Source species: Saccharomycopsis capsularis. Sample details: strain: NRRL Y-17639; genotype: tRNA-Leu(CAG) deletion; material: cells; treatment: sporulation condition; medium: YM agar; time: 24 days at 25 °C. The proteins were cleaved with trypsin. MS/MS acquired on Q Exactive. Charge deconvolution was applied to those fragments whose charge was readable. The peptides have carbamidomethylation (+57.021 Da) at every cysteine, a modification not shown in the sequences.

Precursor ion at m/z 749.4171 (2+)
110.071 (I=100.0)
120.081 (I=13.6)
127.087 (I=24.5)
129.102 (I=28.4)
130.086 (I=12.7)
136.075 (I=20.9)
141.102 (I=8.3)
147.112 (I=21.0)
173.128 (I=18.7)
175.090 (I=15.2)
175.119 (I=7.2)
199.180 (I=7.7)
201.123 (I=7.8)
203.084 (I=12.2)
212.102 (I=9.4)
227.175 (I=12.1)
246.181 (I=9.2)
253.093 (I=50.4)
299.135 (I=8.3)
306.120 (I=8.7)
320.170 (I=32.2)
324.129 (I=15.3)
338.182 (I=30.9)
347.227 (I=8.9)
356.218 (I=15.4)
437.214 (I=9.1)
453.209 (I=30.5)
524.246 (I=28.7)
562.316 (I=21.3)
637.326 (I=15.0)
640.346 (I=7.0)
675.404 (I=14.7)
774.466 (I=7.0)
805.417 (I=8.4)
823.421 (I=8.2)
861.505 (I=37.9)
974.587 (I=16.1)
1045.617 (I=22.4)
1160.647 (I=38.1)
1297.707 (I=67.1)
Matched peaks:
Imm-H 110.07
y1-H2O 129.10
y1-NH3 130.09
y1 147.11
a2 173.13
b2 201.12
y2 246.18
int HD 253.09
b3-H2O 320.17
int HDA 324.13
b3 338.18
y3 347.23
int LHDA 437.21
b4 453.21
b5 524.25
y5 562.32
b6 637.33
y12-H2O++ 640.35
y6 675.40
y7 774.47
b8-H2O 805.42
b8 823.42
y8 861.51
y9 974.59
y10 1045.62
y11 1160.65
y12 1297.71
Putative IDs:
#1 SLHDALSVLSQTVK	firm, 99%
Error: -0.1 ppm | Explained intensity: 80% | Cleavages seen: 11 of 13 | Protein: CCT-beta (DASC09_006810, A0AAV5QFC1)